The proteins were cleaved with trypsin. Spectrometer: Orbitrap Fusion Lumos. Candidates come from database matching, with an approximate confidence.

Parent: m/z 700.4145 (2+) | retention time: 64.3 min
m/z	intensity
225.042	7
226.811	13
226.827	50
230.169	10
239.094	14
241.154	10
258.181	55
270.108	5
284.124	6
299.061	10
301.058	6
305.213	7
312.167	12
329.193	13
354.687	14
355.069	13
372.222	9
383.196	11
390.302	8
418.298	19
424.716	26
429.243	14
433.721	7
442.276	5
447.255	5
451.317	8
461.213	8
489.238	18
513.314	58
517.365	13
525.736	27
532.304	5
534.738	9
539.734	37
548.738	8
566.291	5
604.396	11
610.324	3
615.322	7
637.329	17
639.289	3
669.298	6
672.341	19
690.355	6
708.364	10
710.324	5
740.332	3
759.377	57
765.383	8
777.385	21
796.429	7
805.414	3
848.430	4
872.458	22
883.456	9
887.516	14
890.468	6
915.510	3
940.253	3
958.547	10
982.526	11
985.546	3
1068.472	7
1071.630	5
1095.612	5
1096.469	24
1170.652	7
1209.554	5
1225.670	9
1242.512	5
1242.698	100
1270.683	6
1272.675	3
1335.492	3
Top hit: [+304.2071]-LVSPADALPGR (99%)
Modifications: a TMTpro tag on the N-terminus
Molecular formula: C56[13C]7H107N15[15N]2O18
Monoisotopic mass: 1398.8156 Da
Mass error: -0.8 ppm
Bonds covered: 6 of 10
Neutral mass: 1398.814 Da
Peak assignments: [(284.12, "internal PAD"), (305.21, "intact tag"), (312.17, "y3-NH3"), (329.19, "y3"), (390.30, "a1"), (418.30, "b1"), (433.72, "y9-NH3++"), (442.28, "y4"), (513.31, "y5"), (517.37, "b2"), (604.40, "b3"), (610.32, "y6-H2O"), (796.43, "y8"), (883.46, "y9"), (887.52, "b6"), (958.55, "b7"), (982.53, "y10"), (1071.63, "b8")]